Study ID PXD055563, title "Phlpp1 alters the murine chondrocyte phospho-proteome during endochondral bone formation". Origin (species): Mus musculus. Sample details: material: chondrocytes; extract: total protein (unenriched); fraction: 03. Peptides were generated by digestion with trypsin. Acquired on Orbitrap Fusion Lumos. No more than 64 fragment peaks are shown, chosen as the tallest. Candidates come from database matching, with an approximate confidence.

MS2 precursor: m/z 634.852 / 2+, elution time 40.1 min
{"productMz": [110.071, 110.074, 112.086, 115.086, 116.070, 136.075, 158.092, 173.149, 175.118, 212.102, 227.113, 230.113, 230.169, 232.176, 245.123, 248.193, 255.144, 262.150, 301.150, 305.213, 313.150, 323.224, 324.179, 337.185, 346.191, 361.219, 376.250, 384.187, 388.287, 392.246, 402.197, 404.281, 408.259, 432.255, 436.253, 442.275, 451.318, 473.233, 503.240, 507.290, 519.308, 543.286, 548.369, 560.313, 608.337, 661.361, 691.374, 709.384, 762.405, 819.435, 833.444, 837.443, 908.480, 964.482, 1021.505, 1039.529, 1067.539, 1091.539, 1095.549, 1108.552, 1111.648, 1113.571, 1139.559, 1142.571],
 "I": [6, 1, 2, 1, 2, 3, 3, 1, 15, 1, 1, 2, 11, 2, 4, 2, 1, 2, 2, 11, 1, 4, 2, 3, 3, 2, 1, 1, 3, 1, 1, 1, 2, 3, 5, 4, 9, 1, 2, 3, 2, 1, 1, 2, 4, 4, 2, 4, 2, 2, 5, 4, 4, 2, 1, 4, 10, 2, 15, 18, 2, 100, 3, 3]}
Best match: (+304.21)-MATTQAVSR (99%)
Elemental formula: C46[13C]7H94N14[15N]2O17S
Monoisotopic mass: 1267.6879 Da
Matched intensity: 27%
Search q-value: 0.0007
Measured neutral mass: 1267.689 Da
Order not fixed by the main ion series: none
Ion assignments: y1 at 175.118 | cleaved tag at 305.213 | y8 at 833.444 | b1 at 436.253 | b5 at 837.443 | b4 at 709.384 | b3 at 608.337 | b6 at 908.480 | y2-NH3 at 245.123 | y6 at 661.361 | y1-NH3 at 158.092 | b2 at 507.290 | y4 at 432.255 | y2 at 262.150 | int TQA at 301.150 | a1 at 408.259 | imm(R-NH3) at 112.086 | y5 at 560.313 | b4-H2O at 691.374 | y7 at 762.405 | y3 at 361.219 | b5-H2O at 819.435 | int ATTQ at 402.197 | y5-NH3 at 543.286